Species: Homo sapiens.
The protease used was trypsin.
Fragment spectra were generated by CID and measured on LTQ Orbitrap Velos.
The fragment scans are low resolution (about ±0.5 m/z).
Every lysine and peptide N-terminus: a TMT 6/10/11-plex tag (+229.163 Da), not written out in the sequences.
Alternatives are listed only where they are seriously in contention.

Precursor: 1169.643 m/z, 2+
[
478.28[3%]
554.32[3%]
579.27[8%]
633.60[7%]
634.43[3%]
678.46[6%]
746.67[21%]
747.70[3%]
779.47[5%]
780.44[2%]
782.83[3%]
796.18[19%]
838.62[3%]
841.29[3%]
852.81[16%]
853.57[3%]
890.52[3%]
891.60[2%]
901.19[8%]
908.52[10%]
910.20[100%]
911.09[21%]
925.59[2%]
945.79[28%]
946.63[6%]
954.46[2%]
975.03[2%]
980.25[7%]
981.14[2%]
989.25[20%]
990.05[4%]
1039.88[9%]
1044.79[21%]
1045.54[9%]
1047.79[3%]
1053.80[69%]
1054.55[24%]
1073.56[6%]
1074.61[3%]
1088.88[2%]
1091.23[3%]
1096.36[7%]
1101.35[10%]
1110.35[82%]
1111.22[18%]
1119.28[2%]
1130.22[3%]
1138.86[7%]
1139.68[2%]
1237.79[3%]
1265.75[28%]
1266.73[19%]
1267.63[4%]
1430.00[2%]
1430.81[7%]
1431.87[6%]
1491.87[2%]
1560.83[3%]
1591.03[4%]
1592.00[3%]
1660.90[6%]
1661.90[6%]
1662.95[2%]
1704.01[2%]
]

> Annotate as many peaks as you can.
1073.56 = y10 | 1430.81 = y11 +K | 1660.90 = y13 +TE | 478.28 = b2 +TF | 579.27 = b3 +T | 678.46 = b4 +V | 779.47 = b5 +T | 908.52 = b6 +E | 1265.75 = b7 +K | 1491.87 = b9 +PE | 746.67 = b9++ | 1591.03 = b10 +V | 796.18 = b10++ | 1704.01 = b11 +I | 852.81 = b11++ | 910.20 = b12++ +D | 945.79 = b13++ +A | 989.25 = b14++ +S | 1053.80 = b15++ +E | 1110.35 = b16++ +L | 890.52 = b6-H2O | 901.19 = b12-H2O++ | 1044.79 = b15-H2O++ | 1101.35 = b16-H2O++ | 1237.79 = a7 | 891.60 = b6-H2O M+1 | 1074.61 = y10 M+1 | 1266.73 = b7 M+1 | 1431.87 = y11 M+1 | 1592.00 = b10 M+1 | 1661.90 = y13 M+1

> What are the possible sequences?
  TFTVTEKPEVIDASELT (prob. 99%)

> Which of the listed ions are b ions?
b2, b3, b4, b5, b6, b7, b9, b10, b11, b12, b13, b14, b15 and b16.